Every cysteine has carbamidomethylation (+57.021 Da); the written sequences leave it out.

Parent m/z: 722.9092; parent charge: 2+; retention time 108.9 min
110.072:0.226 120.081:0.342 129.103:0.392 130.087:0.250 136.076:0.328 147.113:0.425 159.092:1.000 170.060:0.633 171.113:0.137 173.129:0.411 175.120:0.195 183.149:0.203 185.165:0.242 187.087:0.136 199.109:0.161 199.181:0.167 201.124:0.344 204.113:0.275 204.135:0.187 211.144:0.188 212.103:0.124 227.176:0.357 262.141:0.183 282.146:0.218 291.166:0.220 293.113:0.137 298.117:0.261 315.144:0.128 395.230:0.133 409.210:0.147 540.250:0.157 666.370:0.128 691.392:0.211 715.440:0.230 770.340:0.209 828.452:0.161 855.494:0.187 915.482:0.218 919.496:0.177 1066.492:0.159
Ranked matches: {"IPTTIGM(ox)PLTISGK": 0.99}
Mods: oxidation on M7
Monoisotopic mass: 1443.8007 Da
Error: +2.2 ppm
Bond coverage: 7 of 13
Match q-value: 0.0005
Observed mass: 1443.804 Da
Order taken from the database: T3-I5, G6-M7, P8-I11
Marked peaks: [(147.113, "y1"), (204.135, "y2"), (291.166, "y3"), (715.440, "y7"), (919.496, "y9"), (666.370, "y13++"), (211.144, "b2"), (129.103, "y1-H2O"), (130.087, "y1-NH3"), (855.494, "y9-CH4SO"), (395.230, "b4-H2O"), (183.149, "a2")]

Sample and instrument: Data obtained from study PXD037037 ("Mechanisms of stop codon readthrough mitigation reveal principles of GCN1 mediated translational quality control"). Organisms in this study: Caenorhabditis elegans and Homo sapiens. Digestion enzyme: trypsin. MS2 spectra: HCD, acquired on Q Exactive HF.